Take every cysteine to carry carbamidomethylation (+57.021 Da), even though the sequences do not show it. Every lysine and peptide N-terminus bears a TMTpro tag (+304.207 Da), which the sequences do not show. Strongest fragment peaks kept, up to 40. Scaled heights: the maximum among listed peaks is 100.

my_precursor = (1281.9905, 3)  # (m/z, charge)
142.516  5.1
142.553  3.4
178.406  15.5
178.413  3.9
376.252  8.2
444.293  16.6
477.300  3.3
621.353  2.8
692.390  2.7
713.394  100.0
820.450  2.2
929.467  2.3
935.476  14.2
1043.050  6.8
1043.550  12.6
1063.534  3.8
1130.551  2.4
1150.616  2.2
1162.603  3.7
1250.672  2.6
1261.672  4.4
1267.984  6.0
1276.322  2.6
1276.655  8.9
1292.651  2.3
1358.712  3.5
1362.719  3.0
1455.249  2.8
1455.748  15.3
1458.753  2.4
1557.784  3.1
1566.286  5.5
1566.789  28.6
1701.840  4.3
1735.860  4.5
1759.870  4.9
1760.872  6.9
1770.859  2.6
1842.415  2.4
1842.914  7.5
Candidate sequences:
1. ATGSAQDGAVVTPSRPLGDTLTVSEAETDPGDVLGR (prob. 90%)
Modified residues: only the fixed ones; Formula: C155[13C]7H268N44[15N]2O61; Monoisotopic mass: 3842.9459 Da; Mass error: +1.0 ppm; Share of listed intensity explained: 66%; Cleavages seen: 14 of 35; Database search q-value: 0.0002; From protein: Rho guanine nucleotide exchange factor 12 (ARHGEF12, Q9NZN5); Residues: 256-291; Taxon: Homo sapiens; Order not shown by the fragments: G3-S4, G8-A9, P13-D19, T20-E27, T28-D29, P30-D32, V33-R36
Marked peaks: 376.252 b1 | 444.293 y4 | 477.300 b2 | 621.353 b4 | 692.390 b5 | 713.394 y7 | 820.450 b6 | 929.467 y9 | 935.476 b7 | 1043.050 b19++ | 1043.550 b19++ isotope | 1063.534 b9 | 1162.603 b10 | 1261.672 b11 | 1276.322 prec-NH3+++ | 1276.655 prec-NH3+++ isotope | 1362.719 b12 | 1455.249 y29++ | 1557.784 b29-NH3++ | 1566.286 b29++ | 1759.870 y17 | 1760.872 y17 isotope

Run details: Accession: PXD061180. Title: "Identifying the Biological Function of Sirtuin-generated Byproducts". The sample was sourced from Homo sapiens. The peptides result from digestion with trypsin. MS instrument: Orbitrap Fusion Lumos | fragmentation: HCD.